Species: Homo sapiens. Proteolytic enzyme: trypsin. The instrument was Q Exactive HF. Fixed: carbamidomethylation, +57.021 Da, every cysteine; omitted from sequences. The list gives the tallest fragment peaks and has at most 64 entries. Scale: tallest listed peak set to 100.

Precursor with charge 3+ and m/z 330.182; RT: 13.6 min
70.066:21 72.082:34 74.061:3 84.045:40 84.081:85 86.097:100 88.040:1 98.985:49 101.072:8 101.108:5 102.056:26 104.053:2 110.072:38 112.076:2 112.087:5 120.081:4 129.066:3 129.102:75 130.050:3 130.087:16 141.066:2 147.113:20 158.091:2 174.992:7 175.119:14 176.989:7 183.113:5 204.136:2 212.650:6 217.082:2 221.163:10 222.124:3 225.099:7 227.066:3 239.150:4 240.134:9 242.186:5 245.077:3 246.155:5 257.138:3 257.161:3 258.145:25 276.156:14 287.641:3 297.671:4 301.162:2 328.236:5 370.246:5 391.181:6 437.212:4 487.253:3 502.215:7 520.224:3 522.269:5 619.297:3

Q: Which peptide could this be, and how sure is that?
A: LKQVEDEK
Estimated confidence: 99%

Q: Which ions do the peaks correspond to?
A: 72.082 -> imm(V), 74.061 -> y1++, 84.045 -> imm(E-H2O), 84.081 -> imm(K-NH3), 86.097 -> imm(L/I), 88.040 -> imm(D), 101.072 -> imm(Q), 101.108 -> imm(K), 102.056 -> imm(E), 129.102 -> y1-H2O, 130.087 -> y1-NH3, 147.113 -> y1, 242.186 -> b2, 258.145 -> y2-H2O, 276.156 -> y2, 370.246 -> b3, 391.181 -> y3, 502.215 -> y4-H2O, 520.224 -> y4, 619.297 -> y5

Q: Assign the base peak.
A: The ion at m/z 86.097 is imm(L/I), corresponding to the immonium ion of leucine or isoleucine.